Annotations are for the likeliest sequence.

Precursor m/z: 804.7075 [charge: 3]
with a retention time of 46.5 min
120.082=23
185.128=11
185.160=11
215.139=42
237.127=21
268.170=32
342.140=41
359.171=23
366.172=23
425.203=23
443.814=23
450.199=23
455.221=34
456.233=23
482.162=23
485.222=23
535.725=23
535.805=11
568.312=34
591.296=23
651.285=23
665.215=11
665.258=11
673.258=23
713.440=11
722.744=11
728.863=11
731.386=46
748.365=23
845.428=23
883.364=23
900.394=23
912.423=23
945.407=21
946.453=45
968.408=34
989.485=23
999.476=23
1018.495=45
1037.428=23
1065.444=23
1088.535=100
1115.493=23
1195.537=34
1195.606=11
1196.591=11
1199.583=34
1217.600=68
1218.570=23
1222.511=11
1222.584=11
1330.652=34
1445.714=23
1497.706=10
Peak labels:
342.140 y3
455.221 y4
568.312 y5
731.386 y6
845.428 y7
946.453 y8
1088.535 y10
1217.600 y11
1330.652 y12
425.203 b4
968.408 b8
1195.537 b10
999.476 y9-H2O
1199.583 y11-H2O
1065.444 b9-NH3
268.170 a3
185.128 int AL
450.199 int ATNY
Shortlist: {"(pyro)-QALENENWNLEAATNYLLDHA": "almost certain, 99%"}
PTMs: cyclisation to pyroglutamate on the N-terminus
Monoisotopic mass: 2411.1030 Da
Precursor mass error: -1.0 ppm
Explained intensity: 48%
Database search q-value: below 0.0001
Observed mass: 2411.101 Da
Order not fixed by the main ion series: Q1-E4, N5-W8, D19-A21

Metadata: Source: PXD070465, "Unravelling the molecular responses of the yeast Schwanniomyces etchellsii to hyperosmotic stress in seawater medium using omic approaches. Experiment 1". Sample details: organism: Schwanniomyces etchellsii; strain: CECT 11406; material: yeast cells. Enzymatic digestion was performed using trypsin. The data come from TripleTOF 6600+.